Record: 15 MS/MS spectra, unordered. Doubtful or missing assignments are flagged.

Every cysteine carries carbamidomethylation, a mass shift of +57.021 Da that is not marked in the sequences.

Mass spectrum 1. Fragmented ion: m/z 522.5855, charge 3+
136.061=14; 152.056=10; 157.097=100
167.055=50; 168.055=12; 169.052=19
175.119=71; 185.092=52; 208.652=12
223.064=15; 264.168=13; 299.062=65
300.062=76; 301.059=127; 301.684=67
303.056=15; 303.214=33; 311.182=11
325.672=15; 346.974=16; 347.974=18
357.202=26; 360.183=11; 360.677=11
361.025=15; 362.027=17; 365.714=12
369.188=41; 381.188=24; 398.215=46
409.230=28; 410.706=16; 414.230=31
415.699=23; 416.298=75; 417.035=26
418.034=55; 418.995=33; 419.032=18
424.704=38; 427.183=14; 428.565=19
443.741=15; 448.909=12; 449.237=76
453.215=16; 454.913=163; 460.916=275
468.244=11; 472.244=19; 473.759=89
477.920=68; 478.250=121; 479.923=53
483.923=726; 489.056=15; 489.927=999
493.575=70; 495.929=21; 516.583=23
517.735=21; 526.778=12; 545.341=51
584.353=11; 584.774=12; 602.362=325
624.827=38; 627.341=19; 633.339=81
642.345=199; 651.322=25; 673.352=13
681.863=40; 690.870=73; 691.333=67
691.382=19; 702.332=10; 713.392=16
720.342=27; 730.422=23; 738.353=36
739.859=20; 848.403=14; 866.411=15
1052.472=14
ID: SPGRPSS[Phospho]SQGEIKR
Estimated probability: 0.80
Could also be: SPGRPS[Phospho]SSQGEIKR (0.15); SPGRPSSS[Phospho]QGEIKR (0.05)
The doubt is over which residue is modified.
Fragment annotation (top candidate):
157.097  a2
175.119  y1
185.092  b2
208.652  y3(2+)
264.168  y4-H2O(2+)
301.684  y5(2+)
303.214  y2
311.182  internal PGR
357.202  y6-NH3(2+)
365.714  y6(2+)
381.188  b4-NH3
398.215  b4
409.230  y7(2+)
416.298  y3
443.741  y8-H3PO4(2+)
489.927  prec-H3PO4(3+)
493.575  y13(3+)
516.583  prec-H2O(3+)
545.341  y4
584.353  y5-H2O
584.774  y10(2+)
602.362  y5
642.345  y12-H3PO4(2+)
651.322  b7-H3PO4
690.870  y13-H3PO4(2+)
691.333  y12(2+)
691.382  y13-H3PO4(2+)+i
713.392  y6-NH3
730.422  y6
738.353  b8-H3PO4
739.859  y13(2+)
866.411  b9-H3PO4
1052.472  b11-H3PO4

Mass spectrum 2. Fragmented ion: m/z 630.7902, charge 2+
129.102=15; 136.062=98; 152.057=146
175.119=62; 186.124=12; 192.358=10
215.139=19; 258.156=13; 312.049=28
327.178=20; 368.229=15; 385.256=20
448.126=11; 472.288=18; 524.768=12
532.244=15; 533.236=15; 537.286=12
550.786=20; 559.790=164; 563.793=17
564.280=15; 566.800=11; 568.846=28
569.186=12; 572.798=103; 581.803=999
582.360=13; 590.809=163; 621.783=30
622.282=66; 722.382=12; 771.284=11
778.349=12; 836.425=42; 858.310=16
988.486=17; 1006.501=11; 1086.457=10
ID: RTS[Phospho]NSYSPLR
Estimated probability: 0.95
Could also be: n/a
Fragment annotation:
175.119  y1
258.156  b2
327.178  b3-H3PO4
368.229  y3-NH3
385.256  y3
472.288  y4
581.803  prec-H3PO4(2+)
621.783  prec-H2O(2+)
622.282  prec-NH3(2+)
722.382  y6
771.284  b6-H2O
778.349  b7-H3PO4
836.425  y7
858.310  b7-H2O
988.486  b9-H3PO4
1006.501  y9-H3PO4
1086.457  b9

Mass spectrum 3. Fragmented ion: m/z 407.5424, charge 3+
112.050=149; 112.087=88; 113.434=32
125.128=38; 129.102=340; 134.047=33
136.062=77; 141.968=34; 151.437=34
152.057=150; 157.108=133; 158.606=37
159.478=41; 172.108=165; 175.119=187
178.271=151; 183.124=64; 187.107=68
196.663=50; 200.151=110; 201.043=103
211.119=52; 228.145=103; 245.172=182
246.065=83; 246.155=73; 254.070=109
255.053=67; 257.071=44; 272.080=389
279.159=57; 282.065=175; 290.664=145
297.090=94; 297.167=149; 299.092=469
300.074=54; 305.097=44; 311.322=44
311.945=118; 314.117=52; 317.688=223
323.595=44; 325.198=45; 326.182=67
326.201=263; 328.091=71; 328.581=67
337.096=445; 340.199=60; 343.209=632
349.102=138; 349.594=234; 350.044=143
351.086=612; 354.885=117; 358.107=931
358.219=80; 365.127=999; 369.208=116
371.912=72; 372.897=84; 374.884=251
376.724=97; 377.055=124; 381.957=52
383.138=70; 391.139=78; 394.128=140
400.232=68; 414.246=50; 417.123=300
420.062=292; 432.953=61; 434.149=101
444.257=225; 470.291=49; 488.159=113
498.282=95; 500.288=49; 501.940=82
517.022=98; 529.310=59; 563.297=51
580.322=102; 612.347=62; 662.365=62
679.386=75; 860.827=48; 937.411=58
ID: KREPS[Phospho]VTPAR
Estimated probability: 0.99
Could also be: n/a
Fragment annotation:
112.087  imm R-NH3
157.108  y1-H2O
172.108  y3(2+)
175.119  y1
228.145  y2-H2O
246.155  y2
290.664  b5-H3PO4(2+)
325.198  y3-H2O
326.182  y3-NH3
340.199  b6-H3PO4(2+)
343.209  y3
374.884  prec-H3PO4(3+)
414.246  b3
444.257  y4
580.322  b5-H3PO4
612.347  y6-H3PO4
679.386  b6-H3PO4

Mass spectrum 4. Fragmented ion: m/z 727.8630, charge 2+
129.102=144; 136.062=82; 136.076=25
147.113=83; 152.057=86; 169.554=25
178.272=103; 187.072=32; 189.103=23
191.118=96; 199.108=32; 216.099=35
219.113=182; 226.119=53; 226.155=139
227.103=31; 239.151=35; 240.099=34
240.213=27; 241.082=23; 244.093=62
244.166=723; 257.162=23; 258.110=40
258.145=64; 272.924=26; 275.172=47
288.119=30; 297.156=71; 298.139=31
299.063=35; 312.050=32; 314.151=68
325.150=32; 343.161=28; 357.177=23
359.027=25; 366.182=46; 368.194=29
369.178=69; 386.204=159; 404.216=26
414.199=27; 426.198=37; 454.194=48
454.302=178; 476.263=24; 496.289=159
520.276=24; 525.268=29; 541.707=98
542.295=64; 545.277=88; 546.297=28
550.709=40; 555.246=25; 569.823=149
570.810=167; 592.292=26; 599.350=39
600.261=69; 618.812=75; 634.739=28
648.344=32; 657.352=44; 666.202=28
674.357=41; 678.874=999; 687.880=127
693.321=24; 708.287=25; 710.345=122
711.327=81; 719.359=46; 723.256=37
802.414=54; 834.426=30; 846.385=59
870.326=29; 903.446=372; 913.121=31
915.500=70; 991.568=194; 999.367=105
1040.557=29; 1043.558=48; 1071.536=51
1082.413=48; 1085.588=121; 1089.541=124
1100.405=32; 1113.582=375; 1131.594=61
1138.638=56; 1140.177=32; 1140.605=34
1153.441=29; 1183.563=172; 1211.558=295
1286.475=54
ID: AFFPSRQS[Phospho]PLPK
Estimated probability: 0.98
Could also be: n/a
Fragment annotation:
129.102  y1-H2O
147.113  y1
191.118  a2
219.113  b2
226.155  y2-H2O
244.166  y2
366.182  b3
454.302  y4
496.289  y9-H3PO4(2+)
545.277  y9(2+)
569.823  y10-H3PO4(2+)
618.812  y10(2+)
678.874  prec-H3PO4(2+)
834.426  b7
903.446  b8-H3PO4
991.568  y9-H3PO4
1071.536  y9-H2O
1089.541  y9
1113.582  b10-H3PO4
1138.638  y10-H3PO4
1183.563  a10
1211.558  b10

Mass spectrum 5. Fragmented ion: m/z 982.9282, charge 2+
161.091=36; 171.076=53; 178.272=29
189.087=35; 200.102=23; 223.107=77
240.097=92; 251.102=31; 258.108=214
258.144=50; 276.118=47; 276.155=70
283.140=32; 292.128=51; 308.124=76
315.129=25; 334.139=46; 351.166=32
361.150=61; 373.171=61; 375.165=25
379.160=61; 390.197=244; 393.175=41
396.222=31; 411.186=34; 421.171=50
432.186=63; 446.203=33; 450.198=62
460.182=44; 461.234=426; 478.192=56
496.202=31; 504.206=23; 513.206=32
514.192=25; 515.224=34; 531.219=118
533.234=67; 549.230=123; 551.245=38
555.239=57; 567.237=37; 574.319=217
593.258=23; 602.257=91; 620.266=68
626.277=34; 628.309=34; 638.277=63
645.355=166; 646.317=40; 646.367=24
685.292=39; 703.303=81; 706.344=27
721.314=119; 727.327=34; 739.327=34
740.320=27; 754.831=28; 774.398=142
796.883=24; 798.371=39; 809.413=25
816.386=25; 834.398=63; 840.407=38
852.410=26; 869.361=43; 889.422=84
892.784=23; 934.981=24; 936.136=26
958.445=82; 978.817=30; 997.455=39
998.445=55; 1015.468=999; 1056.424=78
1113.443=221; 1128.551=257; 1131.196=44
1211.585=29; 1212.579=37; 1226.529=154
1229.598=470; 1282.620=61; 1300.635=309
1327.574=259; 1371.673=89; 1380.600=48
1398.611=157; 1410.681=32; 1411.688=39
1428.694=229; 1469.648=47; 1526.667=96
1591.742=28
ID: STSYGAATIGS[Phospho]DEALANEK
Estimated probability: 0.99
Could also be: n/a
Fragment annotation:
161.091  a2
171.076  b2-H2O
189.087  b2
200.102  internal GAA
223.107  internal SY-CO
251.102  internal SY
258.108  b3-H2O
258.144  y2-H2O
276.118  b3
276.155  y2
292.128  internal YGA
308.124  internal SYG
315.129  internal ANE
373.171  y3-NH3
379.160  internal SYGA
390.197  y3
421.171  b4-H2O
461.234  y4
478.192  b5-H2O
496.202  b5
549.230  b6-H2O
567.237  b6
574.319  y5
620.266  b7-H2O
638.277  b7
645.355  y6
646.367  y6+i
721.314  b8-H2O
739.327  b8
740.320  b8+i
754.831  y15-H2O(2+)
774.398  y7
834.398  b9-H2O
852.410  b9
889.422  y8
958.445  y9-H3PO4
1015.468  y10-H3PO4
1056.424  y9
1113.443  y10
1128.551  y11-H3PO4
1226.529  y11
1229.598  y12-H3PO4
1300.635  y13-H3PO4
1327.574  y12
1371.673  y14-H3PO4
1380.600  y13-H2O
1398.611  y13
1428.694  y15-H3PO4
1469.648  y14
1526.667  y15

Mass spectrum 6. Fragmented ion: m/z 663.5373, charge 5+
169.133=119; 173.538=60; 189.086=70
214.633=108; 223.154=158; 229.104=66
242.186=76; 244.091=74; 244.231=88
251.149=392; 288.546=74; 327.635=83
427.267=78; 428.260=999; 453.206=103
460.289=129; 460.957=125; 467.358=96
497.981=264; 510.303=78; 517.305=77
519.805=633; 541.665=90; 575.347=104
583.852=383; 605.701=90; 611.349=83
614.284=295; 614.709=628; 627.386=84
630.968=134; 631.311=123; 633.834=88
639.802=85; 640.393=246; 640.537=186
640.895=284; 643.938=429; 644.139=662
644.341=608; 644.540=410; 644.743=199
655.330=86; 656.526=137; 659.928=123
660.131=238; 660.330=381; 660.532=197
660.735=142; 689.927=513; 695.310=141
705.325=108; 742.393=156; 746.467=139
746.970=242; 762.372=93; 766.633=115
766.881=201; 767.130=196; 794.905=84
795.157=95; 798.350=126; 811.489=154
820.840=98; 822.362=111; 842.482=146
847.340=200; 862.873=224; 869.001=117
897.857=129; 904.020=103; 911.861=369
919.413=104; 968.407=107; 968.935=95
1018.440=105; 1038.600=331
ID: unknown

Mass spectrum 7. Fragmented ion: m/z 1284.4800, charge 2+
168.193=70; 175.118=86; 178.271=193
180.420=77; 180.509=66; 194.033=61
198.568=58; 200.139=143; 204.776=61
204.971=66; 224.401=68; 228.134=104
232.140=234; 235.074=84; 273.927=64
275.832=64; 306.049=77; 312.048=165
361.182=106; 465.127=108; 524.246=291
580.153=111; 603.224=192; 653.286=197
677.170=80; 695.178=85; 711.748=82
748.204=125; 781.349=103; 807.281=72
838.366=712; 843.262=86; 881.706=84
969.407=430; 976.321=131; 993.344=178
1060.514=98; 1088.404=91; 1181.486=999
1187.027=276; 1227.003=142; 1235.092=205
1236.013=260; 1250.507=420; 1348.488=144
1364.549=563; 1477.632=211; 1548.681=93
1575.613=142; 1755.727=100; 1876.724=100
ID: NISM[Oxidation]DDDDALNS[Phospho]PDMGQEYEGR
Estimated probability: 0.99
Could also be: n/a
Fragment annotation:
175.118  y1
200.139  a2
228.134  b2
232.140  y2
235.074  internal SM[Oxidation]
361.182  y3
465.127  internal SM[Oxidation]DD
524.246  y4
653.286  y5
781.349  y6
807.281  b7
838.366  y7
969.407  y8
976.321  b9-NH3
993.344  b9
1181.486  y10
1250.507  y11-H3PO4
1348.488  y11
1364.549  y12-H3PO4
1477.632  y13-H3PO4
1548.681  y14-H3PO4
1575.613  y13

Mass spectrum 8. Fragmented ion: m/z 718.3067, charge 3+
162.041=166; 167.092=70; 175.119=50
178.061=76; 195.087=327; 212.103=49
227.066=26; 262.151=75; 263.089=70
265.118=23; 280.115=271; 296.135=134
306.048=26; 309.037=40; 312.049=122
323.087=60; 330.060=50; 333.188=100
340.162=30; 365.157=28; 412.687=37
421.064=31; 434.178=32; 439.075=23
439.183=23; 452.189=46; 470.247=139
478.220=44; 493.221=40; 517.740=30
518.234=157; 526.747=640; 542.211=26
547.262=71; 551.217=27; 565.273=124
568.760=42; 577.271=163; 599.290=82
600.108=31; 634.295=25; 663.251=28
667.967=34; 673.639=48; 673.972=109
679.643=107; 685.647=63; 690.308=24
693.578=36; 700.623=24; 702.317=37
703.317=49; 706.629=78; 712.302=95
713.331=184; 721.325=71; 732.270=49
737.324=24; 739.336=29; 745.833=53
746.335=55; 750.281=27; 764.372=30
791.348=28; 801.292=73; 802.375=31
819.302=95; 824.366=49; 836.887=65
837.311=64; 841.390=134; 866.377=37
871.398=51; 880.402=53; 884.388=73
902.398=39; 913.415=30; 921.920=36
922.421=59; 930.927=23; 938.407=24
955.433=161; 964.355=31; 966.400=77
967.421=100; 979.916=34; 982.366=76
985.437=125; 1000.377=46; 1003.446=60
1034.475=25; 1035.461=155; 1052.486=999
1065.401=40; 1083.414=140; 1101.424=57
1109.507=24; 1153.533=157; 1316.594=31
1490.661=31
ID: GHTSS[Phospho]ISSYTPNQNEHASR
Estimated probability: 0.80
Could also be: GHTS[Phospho]SISSYTPNQNEHASR (0.20)
The doubt is over which residue is modified.
Fragment annotation (top candidate):
175.119  y1
195.087  b2
212.103  internal PN
262.151  y2
265.118  internal YT
296.135  b3
333.188  y3
340.162  internal PNQ
365.157  b4-H2O
412.687  y7-NH3(2+)
439.183  internal SSYT
452.189  b5-H3PO4
470.247  y4
478.220  y8(2+)
517.740  y9-H2O(2+)
518.234  y9-NH3(2+)
526.747  y9(2+)
542.211  b10-H2O(2+)
551.217  b10(2+)
565.273  b6-H3PO4
568.760  y10-NH3(2+)
577.271  y10(2+)
599.290  y5
663.251  b6
685.647  prec-H3PO4(3+)
702.317  y12(2+)
712.302  prec-H2O(3+)
713.331  y6
732.270  b7-H2O
737.324  y13-NH3(2+)
739.336  b8-H3PO4
745.833  y13(2+)
746.335  y13(2+)+i
750.281  b7
802.375  y14(2+)
819.302  b8-H2O
824.366  y7-NH3
836.887  y15-H3PO4(2+)
837.311  b8
841.390  y7
880.402  y16-H3PO4(2+)
902.398  b9-H3PO4
930.927  y17-H3PO4(2+)
938.407  y8-NH3
955.433  y8
979.916  y17(2+)
982.366  b9-H2O
1000.377  b9
1003.446  b10-H3PO4
1034.475  y9-H2O
1035.461  y9-NH3
1052.486  y9
1083.414  b10-H2O
1101.424  b10
1153.533  y10
1316.594  y11
1490.661  y13

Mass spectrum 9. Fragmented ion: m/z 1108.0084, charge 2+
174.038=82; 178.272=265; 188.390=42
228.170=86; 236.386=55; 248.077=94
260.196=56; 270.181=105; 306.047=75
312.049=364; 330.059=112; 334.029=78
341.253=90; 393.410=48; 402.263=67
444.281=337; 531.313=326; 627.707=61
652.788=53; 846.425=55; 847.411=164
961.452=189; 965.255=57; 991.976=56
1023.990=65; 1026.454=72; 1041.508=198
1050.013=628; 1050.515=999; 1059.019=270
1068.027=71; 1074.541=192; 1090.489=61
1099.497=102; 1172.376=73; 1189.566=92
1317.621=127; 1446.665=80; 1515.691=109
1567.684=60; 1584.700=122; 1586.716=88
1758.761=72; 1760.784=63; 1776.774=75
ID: VKLSSSS[Phospho]EQDLNNSDSPSIK
Estimated probability: 0.30
Could also be: VKLS[Phospho]SSSEQDLNNSDSPSIK (0.30); VKLSS[Phospho]SSEQDLNNSDSPSIK (0.20); VKLSSS[Phospho]SEQDLNNSDSPSIK (0.20)
The doubt is over which residue is modified.
Fragment annotation (top candidate):
228.170  b2
260.196  y2
341.253  b3
444.281  y4
531.313  y5
847.411  y8
961.452  y9
1026.454  b9
1059.019  prec-H3PO4(2+)
1074.541  y10
1099.497  prec-NH3(2+)
1189.566  y11
1317.621  y12
1446.665  y13
1515.691  y14-H3PO4
1586.716  b15-H3PO4
1776.774  y17-H3PO4

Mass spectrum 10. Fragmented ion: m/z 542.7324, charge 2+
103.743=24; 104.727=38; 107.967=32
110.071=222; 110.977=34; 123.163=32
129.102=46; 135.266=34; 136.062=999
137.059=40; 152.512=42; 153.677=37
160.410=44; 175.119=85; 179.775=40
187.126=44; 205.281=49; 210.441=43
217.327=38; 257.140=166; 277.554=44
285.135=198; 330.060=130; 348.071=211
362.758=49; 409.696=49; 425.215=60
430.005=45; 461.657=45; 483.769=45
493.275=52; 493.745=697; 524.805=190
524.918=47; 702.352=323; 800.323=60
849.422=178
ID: no reliable match

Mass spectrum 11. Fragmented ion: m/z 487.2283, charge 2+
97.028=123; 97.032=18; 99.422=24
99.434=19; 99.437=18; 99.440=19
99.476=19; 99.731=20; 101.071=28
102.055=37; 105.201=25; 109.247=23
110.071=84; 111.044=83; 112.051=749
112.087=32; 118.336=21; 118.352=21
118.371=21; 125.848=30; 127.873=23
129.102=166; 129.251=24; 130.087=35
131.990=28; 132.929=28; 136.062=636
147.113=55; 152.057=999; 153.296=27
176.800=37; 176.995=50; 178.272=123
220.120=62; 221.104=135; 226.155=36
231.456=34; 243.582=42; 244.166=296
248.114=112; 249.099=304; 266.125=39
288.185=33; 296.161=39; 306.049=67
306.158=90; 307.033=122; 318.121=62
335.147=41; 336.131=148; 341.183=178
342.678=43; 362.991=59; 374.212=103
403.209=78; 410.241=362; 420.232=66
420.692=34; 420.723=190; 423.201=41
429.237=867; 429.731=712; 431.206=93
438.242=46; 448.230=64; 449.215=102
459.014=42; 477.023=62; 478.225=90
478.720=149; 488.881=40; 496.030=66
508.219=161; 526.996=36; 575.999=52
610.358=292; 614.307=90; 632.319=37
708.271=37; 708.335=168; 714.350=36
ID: QHSLPS[Phospho]PK
Estimated probability: 0.99
Could also be: n/a
Fragment annotation:
101.071  a1
110.071  imm H
129.102  y1-H2O
130.087  y1-NH3
147.113  y1
226.155  y2-H2O
244.166  y2
248.114  b2-H2O
249.099  b2-NH3
266.125  b2
335.147  b3-H2O
336.131  b3-NH3
374.212  y7-H3PO4(2+)
410.241  y4-H3PO4
423.201  y7(2+)
438.242  prec-H3PO4(2+)
448.230  b4-H2O
449.215  b4-NH3
478.225  prec-H2O(2+)
478.720  prec-NH3(2+)
508.219  y4
610.358  y6-H3PO4
632.319  b6-H3PO4
708.335  y6

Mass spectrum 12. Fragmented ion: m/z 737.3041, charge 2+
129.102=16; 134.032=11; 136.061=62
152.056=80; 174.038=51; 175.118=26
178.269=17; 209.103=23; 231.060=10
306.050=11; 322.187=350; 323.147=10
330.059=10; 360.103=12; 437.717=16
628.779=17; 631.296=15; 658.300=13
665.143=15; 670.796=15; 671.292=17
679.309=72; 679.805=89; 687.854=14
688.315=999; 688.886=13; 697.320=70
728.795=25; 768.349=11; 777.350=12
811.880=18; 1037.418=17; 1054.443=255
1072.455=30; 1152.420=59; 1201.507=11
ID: unknown

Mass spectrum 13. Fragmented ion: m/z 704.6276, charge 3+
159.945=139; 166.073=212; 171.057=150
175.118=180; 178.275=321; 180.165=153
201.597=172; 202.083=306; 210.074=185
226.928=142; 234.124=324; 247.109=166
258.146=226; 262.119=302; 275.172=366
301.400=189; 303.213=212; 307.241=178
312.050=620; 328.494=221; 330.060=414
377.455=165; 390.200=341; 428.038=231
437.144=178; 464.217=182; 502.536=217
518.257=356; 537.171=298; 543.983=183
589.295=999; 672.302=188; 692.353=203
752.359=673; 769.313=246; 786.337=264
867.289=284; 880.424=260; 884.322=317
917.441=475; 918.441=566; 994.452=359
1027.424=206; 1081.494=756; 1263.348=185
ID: SNS[Phospho]SVTNNFSNQYAQDQK
Estimated probability: 0.50
Could also be: SNSS[Phospho]VTNNFSNQYAQDQK (0.25); S[Phospho]NSSVTNNFSNQYAQDQK (0.20)
The doubt is over which residue is modified.
Fragment annotation (top candidate):
202.083  b2
234.124  internal NF-CO
258.146  y2-NH3
262.119  internal NF
275.172  y2
390.200  y3
518.257  y4
537.171  b5-H2O
589.295  y5
672.302  b7-H3PO4
752.359  y6
786.337  b8-H3PO4
867.289  b8-NH3
880.424  y7
884.322  b8
994.452  y8
1081.494  y9

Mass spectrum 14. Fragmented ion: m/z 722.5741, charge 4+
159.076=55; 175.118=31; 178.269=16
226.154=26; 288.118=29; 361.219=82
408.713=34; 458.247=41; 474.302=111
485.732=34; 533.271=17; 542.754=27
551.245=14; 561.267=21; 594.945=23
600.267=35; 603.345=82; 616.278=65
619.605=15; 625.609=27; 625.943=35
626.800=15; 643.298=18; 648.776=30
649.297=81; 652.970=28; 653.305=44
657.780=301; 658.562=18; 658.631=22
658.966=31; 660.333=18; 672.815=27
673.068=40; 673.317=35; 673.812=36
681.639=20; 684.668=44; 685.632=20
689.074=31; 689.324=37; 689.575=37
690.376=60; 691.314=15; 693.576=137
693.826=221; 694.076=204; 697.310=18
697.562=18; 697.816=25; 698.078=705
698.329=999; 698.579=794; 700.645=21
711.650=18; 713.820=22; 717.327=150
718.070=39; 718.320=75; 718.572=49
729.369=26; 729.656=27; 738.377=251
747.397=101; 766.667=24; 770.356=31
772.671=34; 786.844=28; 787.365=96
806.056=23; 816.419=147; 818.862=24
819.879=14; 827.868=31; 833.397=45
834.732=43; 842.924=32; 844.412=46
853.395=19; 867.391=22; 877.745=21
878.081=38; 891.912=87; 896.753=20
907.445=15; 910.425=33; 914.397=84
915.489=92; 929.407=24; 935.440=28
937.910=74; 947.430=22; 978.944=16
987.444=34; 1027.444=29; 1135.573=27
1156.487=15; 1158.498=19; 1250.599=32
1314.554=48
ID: TGESSKKDHNDDPKDGYVS[Phospho]GSEISVR
Estimated probability: 0.99
Could also be: n/a
Fragment annotation:
159.076  b2
175.118  y1
226.154  internal PK
288.118  b3
361.219  y3
408.713  y8-H3PO4(2+)
458.247  y9-H3PO4(2+)
474.302  y4
485.732  b9(2+)
542.754  b10(2+)
561.267  internal PKDGY
600.267  b11(2+)
603.345  y5
625.609  b17(3+)
625.943  b17(3+)+i
648.776  b12-H2O(2+)
657.780  b12(2+)
658.631  b18(3+)
658.966  b18(3+)+i
660.333  internal PKDGYV
685.632  y18(3+)
690.376  y6
697.310  y25(4+)
697.562  y25(4+)+i
697.816  y25(4+)+2i
698.078  prec-H3PO4(4+)
698.329  prec-H3PO4(4+)+i
698.579  prec-H3PO4(4+)+2i
718.070  prec-H2O(4+)
718.320  prec-NH3(4+)
718.572  prec-NH3(4+)+i
738.377  y14-H3PO4(2+)
747.397  y7
766.667  y20(3+)
770.356  b14(2+)
787.365  y14(2+)
816.419  y8-H3PO4
818.862  b15-H2O(2+)
827.868  b15(2+)
833.397  b8
853.395  y16-H3PO4(2+)
867.391  y23(3+)
914.397  y8
915.489  y9-H3PO4
929.407  y25(3+)
937.910  b17(2+)
987.444  b18(2+)
1135.573  y11-H3PO4
1250.599  y12-H3PO4
1314.554  b12

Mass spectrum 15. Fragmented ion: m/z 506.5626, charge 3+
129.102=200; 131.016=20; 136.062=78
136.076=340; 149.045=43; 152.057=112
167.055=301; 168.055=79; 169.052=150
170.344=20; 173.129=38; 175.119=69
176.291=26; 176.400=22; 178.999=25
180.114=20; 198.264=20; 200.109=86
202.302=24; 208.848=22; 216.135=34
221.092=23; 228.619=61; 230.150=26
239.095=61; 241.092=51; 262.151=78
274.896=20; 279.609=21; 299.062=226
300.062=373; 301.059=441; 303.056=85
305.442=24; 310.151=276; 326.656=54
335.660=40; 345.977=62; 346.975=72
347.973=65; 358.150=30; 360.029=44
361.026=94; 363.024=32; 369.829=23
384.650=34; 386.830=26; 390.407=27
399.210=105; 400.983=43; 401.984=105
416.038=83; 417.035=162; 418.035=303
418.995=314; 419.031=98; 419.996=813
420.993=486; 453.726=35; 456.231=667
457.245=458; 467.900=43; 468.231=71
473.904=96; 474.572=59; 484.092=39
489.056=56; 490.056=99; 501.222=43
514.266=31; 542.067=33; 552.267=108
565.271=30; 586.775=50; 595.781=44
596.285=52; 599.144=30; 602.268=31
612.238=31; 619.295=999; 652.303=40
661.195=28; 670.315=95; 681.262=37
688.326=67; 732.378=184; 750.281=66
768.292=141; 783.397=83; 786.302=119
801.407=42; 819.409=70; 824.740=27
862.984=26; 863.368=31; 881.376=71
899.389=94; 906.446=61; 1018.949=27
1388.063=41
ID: KTSS[Phospho]QSSIYGHSR
Estimated probability: 0.75
Could also be: KTS[Phospho]SQSSIYGHSR (0.20)
The doubt is over which residue is modified.
Fragment annotation (top candidate):
136.076  imm Y
175.119  y1
200.109  y3(2+)
228.619  y4(2+)
230.150  b2
262.151  y2
310.151  y5(2+)
358.150  internal YGH
384.650  b7-H2O(2+)
399.210  y3
453.726  y8(2+)
456.231  y4
473.904  prec-H3PO4(3+)
514.266  b5-H3PO4
552.267  y10-H3PO4(2+)
595.781  y11-H3PO4(2+)
596.285  y11-H3PO4(2+)+i
602.268  y5-NH3
612.238  b5
619.295  y5
681.262  b6-H2O
688.326  b7-H3PO4
732.378  y6
768.292  b7-H2O
786.302  b7
801.407  b8-H3PO4
819.409  y7
881.376  b8-H2O
899.389  b8
906.446  y8

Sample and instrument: Species in the dataset: Saccharomyces cerevisiae and Homo sapiens. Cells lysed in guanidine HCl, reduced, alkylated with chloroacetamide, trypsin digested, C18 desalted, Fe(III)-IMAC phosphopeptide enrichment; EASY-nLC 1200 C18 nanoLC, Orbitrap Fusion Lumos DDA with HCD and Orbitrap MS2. The mass spectrometer used for acquisition was Orbitrap Fusion Lumos.